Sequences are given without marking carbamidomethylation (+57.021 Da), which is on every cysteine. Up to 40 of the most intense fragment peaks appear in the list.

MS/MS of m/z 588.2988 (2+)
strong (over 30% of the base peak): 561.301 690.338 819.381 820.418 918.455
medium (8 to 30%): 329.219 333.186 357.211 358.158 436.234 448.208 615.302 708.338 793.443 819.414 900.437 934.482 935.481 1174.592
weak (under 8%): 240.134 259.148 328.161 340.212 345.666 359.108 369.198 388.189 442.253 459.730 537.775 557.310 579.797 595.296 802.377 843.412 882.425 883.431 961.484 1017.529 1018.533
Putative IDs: {"TGVVEQ(deam)IDGTR": 0.99}
Mods: deamidation on Q6 | Molecular formula: C48H82N14O20 | Calculated mass: 1174.5830 Da | Mass error: +0.1 ppm | Backbone bonds with an ion: 9 of 10 | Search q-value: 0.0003 | Measured neutral mass: 1174.583 Da | Stretches of unproven order: T10-R11
Labelled peaks:
y3 333.186
y4 448.208
y5 561.301
y6 690.338
y7 819.381
y8 918.455
y8++ 459.730
y9 1017.529
y10++ 537.775
b4 357.211
b6 615.302
b8 843.412
b9 900.437
b3-H2O 240.134
b9-H2O 882.425
a4 329.219
parent-NH3++ 579.797
b9-H2O isotope 883.431
y9 isotope 1018.533

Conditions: The sample originates from Caulobacter vibrioides NA1000. Conditions of this sample: strain: NA1000; material: whole cells. Proteins were proteolysed with trypsin. Acquisition instrument: timsTOF Pro.